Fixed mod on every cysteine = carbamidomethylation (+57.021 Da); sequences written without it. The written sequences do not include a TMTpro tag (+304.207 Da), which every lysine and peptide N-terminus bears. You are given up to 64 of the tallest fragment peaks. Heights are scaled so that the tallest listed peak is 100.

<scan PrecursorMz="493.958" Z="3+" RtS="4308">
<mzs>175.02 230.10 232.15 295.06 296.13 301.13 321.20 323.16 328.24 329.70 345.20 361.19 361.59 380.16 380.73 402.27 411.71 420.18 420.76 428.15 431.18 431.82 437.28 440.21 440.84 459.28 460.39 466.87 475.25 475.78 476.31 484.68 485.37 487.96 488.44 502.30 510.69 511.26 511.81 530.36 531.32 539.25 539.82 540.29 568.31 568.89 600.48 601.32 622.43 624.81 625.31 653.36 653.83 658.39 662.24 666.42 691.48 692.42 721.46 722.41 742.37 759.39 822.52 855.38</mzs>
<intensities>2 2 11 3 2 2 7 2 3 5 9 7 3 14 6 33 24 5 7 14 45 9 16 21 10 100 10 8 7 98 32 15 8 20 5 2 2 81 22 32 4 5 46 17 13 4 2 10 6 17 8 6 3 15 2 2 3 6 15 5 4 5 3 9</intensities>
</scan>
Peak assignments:
m/z 232.15: y_2+
m/z 301.13: y_7++
m/z 328.24: y_3-NH3+
m/z 329.70: y_8++
m/z 345.20: y_3+
m/z 380.16: y_9++
m/z 402.27: y_4+
m/z 431.18: b_6-H2O++
m/z 440.21: b_6++
m/z 459.28: y_5+
m/z 460.39: y_5+ iso1
m/z 475.25: b_2+
m/z 475.78: b_7++
m/z 487.96: prec-H2O+++
m/z 511.26: b_8++
m/z 530.36: y_6+
m/z 531.32: y_6+ iso1
m/z 539.82: b_9++
m/z 568.31: b_10++
m/z 601.32: y_7+
m/z 622.43: b_3+
m/z 624.81: b_11++
m/z 653.36: b_12++
m/z 658.39: y_8+
m/z 721.46: b_4+
m/z 722.41: b_4+ iso1
m/z 742.37: y_9-NH3+
m/z 759.39: y_9+
m/z 822.52: b_5+
Best match: VAFVTGAAGGLGR, secure
PTMs: only the fixed ones | Molecular formula: C60[13C]7H111N17[15N]2O18 | Calculated mass: 1478.8530 Da | Explained intensity: 70% | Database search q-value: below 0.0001 | Organism: Streptomyces formicae | Neutral mass: 1478.852 Da | Residues the ladder does not order: V1-A2

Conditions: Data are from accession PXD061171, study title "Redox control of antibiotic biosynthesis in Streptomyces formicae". Sampled organism(s): Streptomyces formicae. Recorded for this sample: material: whole-cell biomass; medium: SFM agar; time: 5 days growth. Enzyme: trypsin. Spectra were acquired by CID fragmentation; the instrument was Orbitrap Eclipse. Fragment tolerance: 0.5 m/z.